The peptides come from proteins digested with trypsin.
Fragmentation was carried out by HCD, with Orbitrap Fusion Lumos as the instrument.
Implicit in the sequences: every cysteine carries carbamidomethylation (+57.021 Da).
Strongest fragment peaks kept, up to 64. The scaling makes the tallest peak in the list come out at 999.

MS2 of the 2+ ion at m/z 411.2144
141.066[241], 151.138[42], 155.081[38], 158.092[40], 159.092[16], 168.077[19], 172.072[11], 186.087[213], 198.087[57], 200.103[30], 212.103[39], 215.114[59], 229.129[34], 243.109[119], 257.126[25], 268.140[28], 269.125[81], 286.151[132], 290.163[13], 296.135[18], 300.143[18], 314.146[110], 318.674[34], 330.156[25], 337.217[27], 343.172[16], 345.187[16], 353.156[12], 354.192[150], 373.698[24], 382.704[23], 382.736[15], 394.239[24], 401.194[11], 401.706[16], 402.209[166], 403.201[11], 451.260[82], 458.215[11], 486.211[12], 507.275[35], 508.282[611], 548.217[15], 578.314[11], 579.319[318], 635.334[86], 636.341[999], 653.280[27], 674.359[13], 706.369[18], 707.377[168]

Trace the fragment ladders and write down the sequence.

Taking the precursor at m/z 411.2144 with its charge of 2+, we get a neutral mass of 820.414 Da.

y ladder, starting at 19.018 for water plus a proton, read from the C-terminus:
y1 151.138: +132.120 = K(+4.03)
y2 337.217: +186.079 = W
y3 394.239: +57.022 = G
y4 451.260: +57.021 = G
y5 508.282: +57.022 = G
y6 579.319: +71.037 = A
y7 636.341: +57.022 = G
y8 707.377: +71.036 = A
Spacing between the final y ion and MH+: 114.04 = a gap consistent with N, or G + G

b ions read from the N-terminal end; the starting point is a proton (1.007):
b(n) 186.087: +185.080 = tentatively A + N, or G + Q, order unknown
b(n) 243.109: +57.022 = G
b(n) 314.146: +71.037 = A

Putting the steps together: (114.04 Da)AGAGGGWK[Label:2H(4)]. This is not a full sequence.

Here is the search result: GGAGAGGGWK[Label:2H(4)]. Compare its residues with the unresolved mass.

GG accounts for the 114.04 gap (calc. 114.043).
The whole peptide comes to 820.413 Da, against 820.414 measured.

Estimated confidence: firm
Peak labels: 151.138: y1 | 158.092: a3 | 159.092: imm(W) | 168.077: b3-H2O | 172.072: internal-GGG | 186.087: b3 | 200.103: internal-AGA | 215.114: a4 | 243.109: b4 | 257.126: internal-GAGA | 286.151: a5 | 290.163: y6++ | 296.135: b5-H2O | 314.146: b5 | 318.674: y7++ | 337.217: y2 | 353.156: b6-H2O | 354.192: y8++ | 382.704: y9++ | 394.239: y3 | 402.209: prec-H2O++ | 451.260: y4 | 508.282: y5 | 579.319: y6 | 636.341: y7 | 653.280: b9-H2O | 707.377: y8